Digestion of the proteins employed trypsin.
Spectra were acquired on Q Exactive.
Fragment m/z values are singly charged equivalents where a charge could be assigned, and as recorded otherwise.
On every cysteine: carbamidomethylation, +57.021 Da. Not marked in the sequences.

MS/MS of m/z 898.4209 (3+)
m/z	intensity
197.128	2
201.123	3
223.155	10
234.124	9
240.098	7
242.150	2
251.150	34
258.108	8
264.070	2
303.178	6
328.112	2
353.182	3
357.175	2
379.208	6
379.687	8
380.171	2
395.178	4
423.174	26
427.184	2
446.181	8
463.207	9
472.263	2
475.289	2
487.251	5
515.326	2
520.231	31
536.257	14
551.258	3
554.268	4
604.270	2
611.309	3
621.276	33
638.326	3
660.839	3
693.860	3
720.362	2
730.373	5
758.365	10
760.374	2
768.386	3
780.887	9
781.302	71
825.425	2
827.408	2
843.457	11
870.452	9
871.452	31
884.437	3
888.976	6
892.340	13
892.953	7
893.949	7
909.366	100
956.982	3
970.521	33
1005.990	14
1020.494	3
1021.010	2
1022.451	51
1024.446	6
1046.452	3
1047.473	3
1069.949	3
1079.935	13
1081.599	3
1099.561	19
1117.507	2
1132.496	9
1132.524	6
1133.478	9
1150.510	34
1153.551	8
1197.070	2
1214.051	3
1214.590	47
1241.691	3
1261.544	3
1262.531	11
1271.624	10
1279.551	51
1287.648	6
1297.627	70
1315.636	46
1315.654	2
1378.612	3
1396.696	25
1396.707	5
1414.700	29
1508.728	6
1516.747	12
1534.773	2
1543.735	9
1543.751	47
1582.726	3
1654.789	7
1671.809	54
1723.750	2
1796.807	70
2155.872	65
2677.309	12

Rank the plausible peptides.
LHQQNHLVEDTVEQLQCTGCQR
Posterior probability: 99%

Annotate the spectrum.
303.178 (y2 +QR), 463.207 (y3 +C), 520.231 (y4 +G), 621.276 (y5 +T), 781.302 (y6 +C), 909.366 (y7 +Q), 1022.451 (y8 +L), 1150.510 (y9 +Q), 1279.551 (y10 +E), 1378.612 (y11 +V), 1723.750 (y14 +EDT), 251.150 (b2 +LH), 379.208 (b3 +Q), 758.365 (b6 +QNH), 379.687 (b6²⁺), 871.452 (b7 +L), 970.521 (b8 +V), 1099.561 (b9 +E), 1214.590 (b10 +D), 1315.636 (b11 +T), 1414.700 (b12 +V), 1543.751 (b13 +E), 1671.809 (b14 +Q), 892.953 (b15²⁺ +L), 956.982 (b16²⁺ +Q), 446.181 (y3-NH3), 892.340 (y7-NH3), 1132.496 (y9-H2O), 1133.478 (y9-NH3), 1261.544 (y10-H2O), 1262.531 (y10-NH3), 1297.627 (b11-H2O), 1396.696 (b12-H2O), 1654.789 (b14-NH3), 827.408 (b14-H2O²⁺), 884.437 (b15-NH3²⁺), 223.155 (a2), 730.373 (a6), 843.457 (a7), 1287.648 (a11), 201.123 (int. TV), 240.098 (int. EQ-H2O), 242.150 (int. QL), 258.108 (int. EQ), 357.175 (int. VEQ)

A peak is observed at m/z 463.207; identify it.
The peak at m/z 463.207 is assigned to y3, which represents the last 3 residues (CQR), charge 1+.

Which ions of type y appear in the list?
y2, y3, y4, y5, y6, y7, y8, y9, y10, y11 and y14.

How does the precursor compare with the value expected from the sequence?
The calculated value is m/z 898.4221, and the resulting error is -1.4 ppm.